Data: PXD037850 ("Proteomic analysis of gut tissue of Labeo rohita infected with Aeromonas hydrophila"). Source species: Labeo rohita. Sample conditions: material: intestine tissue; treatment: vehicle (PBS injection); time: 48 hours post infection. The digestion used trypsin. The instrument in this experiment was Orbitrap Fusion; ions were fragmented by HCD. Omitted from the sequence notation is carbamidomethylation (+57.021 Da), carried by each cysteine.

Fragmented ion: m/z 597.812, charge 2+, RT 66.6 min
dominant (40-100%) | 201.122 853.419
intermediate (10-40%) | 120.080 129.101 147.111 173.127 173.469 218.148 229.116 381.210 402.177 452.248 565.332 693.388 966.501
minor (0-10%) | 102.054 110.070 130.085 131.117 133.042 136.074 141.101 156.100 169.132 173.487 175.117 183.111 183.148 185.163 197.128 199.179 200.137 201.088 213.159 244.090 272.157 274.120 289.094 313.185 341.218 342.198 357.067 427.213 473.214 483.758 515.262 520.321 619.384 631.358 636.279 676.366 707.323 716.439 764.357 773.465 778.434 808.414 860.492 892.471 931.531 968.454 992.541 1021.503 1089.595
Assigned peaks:
y1 +K	147.11
y2 +A	218.15
y3 +Y	381.21
y4 +A	452.25
y5 +I	565.33
y6 +Q	693.39
y7 +C	853.42
y7²⁺	427.21
y8 +I	966.50
y8²⁺	483.76
b2 +DI	229.12
b3 +I	342.20
y1-H2O	129.10
y1-NH3	130.09
y2-H2O	200.14
y6-NH3	676.37
a2	201.12
internal IC	274.12
internal CQ	289.09
internal QIA	313.19
internal ICQ	402.18
internal CQIA	473.21
internal IICQ	515.26
immonium C(cam)	133.04
immonium Y	136.07
Suggested sequence: DIICQIAYAK
Confidence in the match: confident
Formula: C53H87N13O16S
Monoisotopic mass: 1193.6114 Da
Explained intensity: 62%
Backbone bonds with an ion: 8 of 9
Source protein: 60S ribosomal protein L5 (H4Q32_012117, A0ABQ8ML30)
Organism: Labeo rohita
Observed mass: 1193.609 Da
Order not shown by the fragments: D1-I2
Probably mixed in: LVETSTASAASGPVVFVR, charge 3, m/z 597.66; its peaks: y1 175.12, b2 213.16, y4 520.32, y5 619.38, y6 716.44, y7 773.47, y8 860.49, y9 931.53, y11 1089.60